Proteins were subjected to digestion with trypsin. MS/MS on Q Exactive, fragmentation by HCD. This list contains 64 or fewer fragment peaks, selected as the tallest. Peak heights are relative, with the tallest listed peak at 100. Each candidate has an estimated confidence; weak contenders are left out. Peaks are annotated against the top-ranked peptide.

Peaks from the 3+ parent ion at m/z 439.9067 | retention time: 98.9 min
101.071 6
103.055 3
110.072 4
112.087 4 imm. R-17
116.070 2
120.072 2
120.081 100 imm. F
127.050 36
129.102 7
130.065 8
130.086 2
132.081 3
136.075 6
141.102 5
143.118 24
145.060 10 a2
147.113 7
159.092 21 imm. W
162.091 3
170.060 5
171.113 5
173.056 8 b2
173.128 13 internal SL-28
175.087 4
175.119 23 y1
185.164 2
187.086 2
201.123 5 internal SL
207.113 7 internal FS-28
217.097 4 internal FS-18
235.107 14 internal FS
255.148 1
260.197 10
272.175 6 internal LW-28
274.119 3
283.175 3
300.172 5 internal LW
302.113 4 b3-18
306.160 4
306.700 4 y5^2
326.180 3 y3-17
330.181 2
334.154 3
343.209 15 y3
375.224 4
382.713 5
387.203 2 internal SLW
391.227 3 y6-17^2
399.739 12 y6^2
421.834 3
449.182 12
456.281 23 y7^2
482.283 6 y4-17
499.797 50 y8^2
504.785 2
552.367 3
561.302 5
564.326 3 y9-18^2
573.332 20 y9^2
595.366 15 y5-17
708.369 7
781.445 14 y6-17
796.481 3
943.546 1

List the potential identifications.
GDFSLWLRPAR
Estimated confidence: 0.99

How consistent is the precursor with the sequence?
That is an error of -0.5 ppm, since the calculated m/z is 439.9069.

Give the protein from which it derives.
Lymphocyte activation gene 3 protein (LAG3, P18627), residues 130 to 140.